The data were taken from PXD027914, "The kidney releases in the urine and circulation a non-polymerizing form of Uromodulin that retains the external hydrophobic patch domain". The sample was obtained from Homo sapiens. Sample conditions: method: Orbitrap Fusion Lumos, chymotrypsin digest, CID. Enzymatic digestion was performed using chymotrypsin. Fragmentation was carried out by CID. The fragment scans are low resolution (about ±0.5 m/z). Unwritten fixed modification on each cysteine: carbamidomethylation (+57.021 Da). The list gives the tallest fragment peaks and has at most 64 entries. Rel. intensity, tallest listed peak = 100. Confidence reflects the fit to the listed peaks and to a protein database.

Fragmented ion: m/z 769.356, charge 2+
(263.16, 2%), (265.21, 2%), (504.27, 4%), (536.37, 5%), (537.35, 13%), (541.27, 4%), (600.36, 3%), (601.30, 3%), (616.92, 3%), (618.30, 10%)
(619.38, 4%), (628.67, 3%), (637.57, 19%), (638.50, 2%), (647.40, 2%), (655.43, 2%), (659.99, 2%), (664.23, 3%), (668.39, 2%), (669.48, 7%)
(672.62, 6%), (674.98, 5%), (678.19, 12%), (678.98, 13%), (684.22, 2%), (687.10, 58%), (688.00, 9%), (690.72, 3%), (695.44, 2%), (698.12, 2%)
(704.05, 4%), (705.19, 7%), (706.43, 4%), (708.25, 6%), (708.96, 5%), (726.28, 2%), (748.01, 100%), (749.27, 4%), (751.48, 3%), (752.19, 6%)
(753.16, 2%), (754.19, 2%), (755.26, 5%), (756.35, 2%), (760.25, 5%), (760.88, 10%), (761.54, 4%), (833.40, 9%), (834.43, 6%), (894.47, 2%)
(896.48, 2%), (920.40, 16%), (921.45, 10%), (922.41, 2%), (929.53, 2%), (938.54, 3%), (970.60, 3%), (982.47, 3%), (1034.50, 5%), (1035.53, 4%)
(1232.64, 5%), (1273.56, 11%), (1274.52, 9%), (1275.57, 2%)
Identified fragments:
265.21 → y2
833.40 → y7
920.40 → y8
1034.50 → y9
504.27 → b5
618.30 → b6
705.19 → b7
1273.56 → b12
600.36 → b6-18
619.38 → b6+i
834.43 → y7+i
921.45 → y8+i
1274.52 → b12+i
Matches:
#1 STSDLNSPDENLVF (good)
Molecular formula: C65H100N16O27 | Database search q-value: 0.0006 | Protein: FRAS1-related extracellular matrix protein 2 (FREM2, Q5SZK8) | Observed mass: 1536.697 Da | Order not shown by the fragments: S1-L5, P8-L12, V13-F14